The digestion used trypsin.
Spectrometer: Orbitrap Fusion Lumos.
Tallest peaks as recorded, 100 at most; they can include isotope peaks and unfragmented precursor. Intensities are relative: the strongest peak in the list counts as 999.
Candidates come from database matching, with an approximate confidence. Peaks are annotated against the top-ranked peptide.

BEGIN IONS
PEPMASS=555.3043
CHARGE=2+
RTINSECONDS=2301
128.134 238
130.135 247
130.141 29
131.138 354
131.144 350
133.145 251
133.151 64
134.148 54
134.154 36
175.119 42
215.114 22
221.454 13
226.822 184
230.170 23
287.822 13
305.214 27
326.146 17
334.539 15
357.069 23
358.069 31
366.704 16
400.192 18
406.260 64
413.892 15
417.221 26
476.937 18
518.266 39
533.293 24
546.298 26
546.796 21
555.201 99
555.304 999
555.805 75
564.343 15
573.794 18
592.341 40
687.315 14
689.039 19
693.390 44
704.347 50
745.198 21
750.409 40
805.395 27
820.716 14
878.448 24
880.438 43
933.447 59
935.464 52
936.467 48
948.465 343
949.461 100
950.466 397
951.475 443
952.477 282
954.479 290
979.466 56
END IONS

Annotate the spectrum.
175.119	y1 +R
417.221	y4 +GQG
518.266	y5 +T
704.347	y6 +W
406.260	b1 +(+304.21)-T
592.341	b2 +W
693.390	b3 +T
750.409	b4 +G
215.114	y2-NH3
400.192	y4-NH3
687.315	y6-NH3
564.343	a2
546.298	prec-H2O++
555.304	prec++
305.214	tag ion
128.134	reporter
130.135	reporter
130.141	reporter
131.138	reporter
131.144	reporter
133.145	reporter
133.151	reporter
134.148	reporter
134.154	reporter
546.796	prec-H2O++ iso1
555.805	prec++ iso1

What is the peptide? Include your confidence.
(+304.21)-TWTGQGR - almost certain, 99%

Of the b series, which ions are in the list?
b1, b2, b3 and b4.

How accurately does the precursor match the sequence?
Calculated m/z 555.3048 implies an error of -0.9 ppm.

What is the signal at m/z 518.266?
The peak at m/z 518.266 is y5: the last 5 residues (TGQGR), charge 1+.

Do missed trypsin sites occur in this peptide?
Count: 0.